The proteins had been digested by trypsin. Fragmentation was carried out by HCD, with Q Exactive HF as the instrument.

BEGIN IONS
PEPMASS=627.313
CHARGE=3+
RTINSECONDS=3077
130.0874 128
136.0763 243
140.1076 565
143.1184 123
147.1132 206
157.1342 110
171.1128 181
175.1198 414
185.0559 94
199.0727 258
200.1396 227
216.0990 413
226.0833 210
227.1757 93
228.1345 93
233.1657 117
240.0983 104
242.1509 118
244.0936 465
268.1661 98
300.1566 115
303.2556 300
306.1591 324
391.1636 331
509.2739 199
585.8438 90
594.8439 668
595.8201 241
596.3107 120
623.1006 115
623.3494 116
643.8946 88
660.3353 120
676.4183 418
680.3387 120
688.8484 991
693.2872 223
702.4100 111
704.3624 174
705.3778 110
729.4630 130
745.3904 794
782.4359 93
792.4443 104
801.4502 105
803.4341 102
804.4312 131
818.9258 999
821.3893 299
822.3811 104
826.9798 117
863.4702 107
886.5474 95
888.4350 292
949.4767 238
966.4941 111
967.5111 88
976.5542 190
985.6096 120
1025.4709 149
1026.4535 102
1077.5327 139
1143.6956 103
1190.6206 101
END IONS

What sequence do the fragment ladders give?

Precursor record: m/z 627.313 | charge 3+ | neutral mass 1878.917 Da.

y fragments, read from the C-terminus, starting with one water and one proton (19.018):
y1 175.1198: +156.1020 = R
y2 306.1591: +131.0393 = M
y? 693.2872: +387.1281 = an unresolved gap
y? 821.3893: +128.1021 = K
y? 949.4767: +128.0874 = K
y? 1077.5327: +128.0560 = Q
y? 1190.6206: +113.0879 = L/I
Last y -> MH+ (whole peptide): 689.30 = an unresolved gap

b ladder as read from the N-terminus, with a proton (1.007) as the base:
b2 244.0936: +243.0863 = a gap that could be D + Q, or E + N, or G + W
b3 391.1636: +147.0700 = F

b 391.1636 plus y 1190.6206 differs from the neutral mass plus two protons by 299.15 = a gap that could be L/I + W

Partial sequence: <gap 243.0863>F<gap 299.15>LQKK<gap 387.1281>MR. Each L may be isoleucine.

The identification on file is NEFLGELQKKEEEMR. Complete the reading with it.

- NE: calculated 243.086, observed 243.0863
- LGE: calculated 299.148, observed 299.15
- EEE: calculated 387.128, observed 387.1281
Peptide mass: 1878.915 Da (calculated).

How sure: 99%
Peaks accounted for:
m/z 143.12: int LG-CO
m/z 171.11: int LG
m/z 175.12: y1
m/z 216.10: a2
m/z 226.08: b2-H2O
m/z 242.15: int LQ
m/z 244.09: b2
m/z 300.16: int LGE
m/z 306.16: y2
m/z 391.16: b3
m/z 595.82: y9++
m/z 660.34: y10++
m/z 680.34: y11-NH3++
m/z 688.85: y11++
m/z 693.29: y5
m/z 745.39: y12++
m/z 818.93: y13++
m/z 821.39: y6
m/z 949.48: y7
m/z 1077.53: y8
m/z 1190.62: y9